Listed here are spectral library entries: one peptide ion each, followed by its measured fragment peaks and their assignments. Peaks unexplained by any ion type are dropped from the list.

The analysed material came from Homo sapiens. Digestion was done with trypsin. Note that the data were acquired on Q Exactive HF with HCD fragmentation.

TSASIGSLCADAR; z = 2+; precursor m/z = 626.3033
131.08   3 internal SA-CO
159.08   9 internal SA
161.09   17 a2
171.08   35 b2-H2O
173.13   12 internal SI-CO
175.12   9 y1
189.09   25 b2
201.12   5 internal SI
228.10   6 internal SAS-H2O
242.11   29 b3-H2O
246.11   4 internal SAS
246.15   65 y2
260.12   8 b3
329.14   41 b4-H2O
347.15   14 b4
442.23   6 b5-H2O
535.23   14 y5
648.31   11 y6
735.34   19 y7
774.35   4 y8-H2O
775.34   4 y8-NH3
792.36   100 y8
905.45   20 y9
992.48   19 y10
1063.52   8 y11
Match confidence: 99%

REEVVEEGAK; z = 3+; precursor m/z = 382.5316
84.04   34 Imm-E-H2O
84.08   50 Imm-K-NH3
102.06   33 Imm-E
129.10   60 y1-H2O
130.09   23 y1-NH3
147.11   40 y1
218.15   9 y2
275.17   28 y3
286.15   12 b2
386.20   13 y4-H2O
387.20   24 a3
404.21   17 y4
415.19   100 b3
486.27   25 a4
514.26   76 b4
533.26   43 y5
585.33   9 a5
613.33   11 b5
632.32   14 y6
Match confidence: 99%